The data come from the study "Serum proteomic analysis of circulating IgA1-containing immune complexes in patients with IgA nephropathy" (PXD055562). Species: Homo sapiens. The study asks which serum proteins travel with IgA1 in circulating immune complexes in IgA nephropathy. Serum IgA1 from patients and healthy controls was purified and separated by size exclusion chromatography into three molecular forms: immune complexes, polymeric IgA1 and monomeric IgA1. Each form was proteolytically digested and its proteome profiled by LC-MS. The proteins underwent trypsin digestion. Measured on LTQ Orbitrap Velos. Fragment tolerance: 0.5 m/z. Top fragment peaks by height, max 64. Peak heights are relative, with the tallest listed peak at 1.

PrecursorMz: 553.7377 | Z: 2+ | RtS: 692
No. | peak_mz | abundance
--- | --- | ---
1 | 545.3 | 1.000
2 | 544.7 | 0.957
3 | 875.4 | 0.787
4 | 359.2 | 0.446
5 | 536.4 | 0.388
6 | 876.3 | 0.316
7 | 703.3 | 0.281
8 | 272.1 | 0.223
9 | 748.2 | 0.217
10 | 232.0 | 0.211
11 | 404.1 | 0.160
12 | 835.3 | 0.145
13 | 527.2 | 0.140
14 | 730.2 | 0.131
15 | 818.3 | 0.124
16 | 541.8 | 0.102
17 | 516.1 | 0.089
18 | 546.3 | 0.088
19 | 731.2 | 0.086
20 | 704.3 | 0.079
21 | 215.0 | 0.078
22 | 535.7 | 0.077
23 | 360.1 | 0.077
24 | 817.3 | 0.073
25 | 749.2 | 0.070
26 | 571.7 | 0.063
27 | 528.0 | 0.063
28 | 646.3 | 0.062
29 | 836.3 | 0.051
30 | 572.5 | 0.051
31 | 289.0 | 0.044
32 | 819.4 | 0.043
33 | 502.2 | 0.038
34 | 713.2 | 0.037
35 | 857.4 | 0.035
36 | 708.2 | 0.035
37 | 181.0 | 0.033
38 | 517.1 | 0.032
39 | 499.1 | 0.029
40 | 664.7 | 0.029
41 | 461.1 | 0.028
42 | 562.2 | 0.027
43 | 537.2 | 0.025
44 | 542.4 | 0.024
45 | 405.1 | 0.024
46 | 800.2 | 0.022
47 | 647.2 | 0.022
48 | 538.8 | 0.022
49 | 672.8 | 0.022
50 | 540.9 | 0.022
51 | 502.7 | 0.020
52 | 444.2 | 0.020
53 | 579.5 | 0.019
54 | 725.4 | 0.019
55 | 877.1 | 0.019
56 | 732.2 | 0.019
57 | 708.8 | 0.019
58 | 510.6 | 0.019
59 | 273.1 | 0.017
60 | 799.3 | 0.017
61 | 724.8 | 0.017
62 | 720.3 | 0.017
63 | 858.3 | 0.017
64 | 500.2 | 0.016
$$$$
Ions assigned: y4 = 545.3, p-H2O++ = 544.7, y8 = 875.4, y3 = 359.2, y8 M+1 = 876.3, y6 = 703.3, y2 = 272.1, b7 = 748.2, b2 = 232.0, b4 = 404.1, b8 = 835.3, y4-H2O = 527.2, b7-H2O = 730.2, y7 = 818.3, y4 M+1 = 546.3, y6 M+1 = 704.3, b2-NH3 = 215.0, y3 M+1 = 360.1, b8-H2O = 817.3, b7 M+1 = 749.2, y4-H2O M+1 = 528.0, y5 = 646.3, b8 M+1 = 836.3, b3 = 289.0, y7 M+1 = 819.4, y9++ = 502.2, y8-H2O = 857.4, b5 = 461.1, b6 = 562.2, b4 M+1 = 405.1, y5 M+1 = 647.2, b5-NH3 = 444.2
Putative peptide: CQGDGTWSPR
How sure: 0.99
Elemental formula: C45H67N15O16S | Mass error: -0.2 ppm | Matched intensity: 81% | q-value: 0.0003 | From protein: C4b-binding protein alpha chain (C4BPA, P04003) | Protein's organism: Homo sapiens | Neutral mass: 1105.461 Da | Specificity: one end was not made by the enzyme